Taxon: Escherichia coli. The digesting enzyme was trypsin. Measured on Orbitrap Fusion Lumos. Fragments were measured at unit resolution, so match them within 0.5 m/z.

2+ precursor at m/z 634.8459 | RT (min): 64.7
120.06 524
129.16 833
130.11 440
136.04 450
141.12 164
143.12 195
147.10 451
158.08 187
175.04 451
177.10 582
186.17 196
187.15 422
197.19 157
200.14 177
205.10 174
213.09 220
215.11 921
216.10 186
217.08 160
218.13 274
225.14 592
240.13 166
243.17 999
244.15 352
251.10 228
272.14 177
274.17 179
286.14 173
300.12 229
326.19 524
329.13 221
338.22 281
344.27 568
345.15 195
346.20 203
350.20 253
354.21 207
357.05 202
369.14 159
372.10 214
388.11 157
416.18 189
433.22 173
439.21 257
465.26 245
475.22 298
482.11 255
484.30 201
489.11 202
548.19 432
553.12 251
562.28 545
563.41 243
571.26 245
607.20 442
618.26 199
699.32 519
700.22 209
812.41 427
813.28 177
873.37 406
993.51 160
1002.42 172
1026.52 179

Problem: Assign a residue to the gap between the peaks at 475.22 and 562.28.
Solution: The peaks are 87.06 apart, matching serine (S) with residue mass 87.03.

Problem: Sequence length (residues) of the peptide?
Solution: 11 residues in total.

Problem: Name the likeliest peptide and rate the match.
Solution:
* LETILHSEQAK, almost certain, 99%

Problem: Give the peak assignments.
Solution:
ion	m/z
y1	147.10
y2	218.13
y3	346.20
y4	475.22
y5	562.28
y6	699.32
y6^2+	350.20
y7	812.41
y9	1026.52
b2	243.17
b3	344.27
y1-18	129.16
y2-18	200.14
y3-17	329.13
b2-18	225.14
b3-18	326.19
b4-18	439.21
a2	215.11
y5 isotope	563.41
y6 isotope	700.22
y7 isotope	813.28

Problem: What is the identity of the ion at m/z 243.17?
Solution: It is b2 at m/z 243.17: the first 2 residues (LE), charge 1+.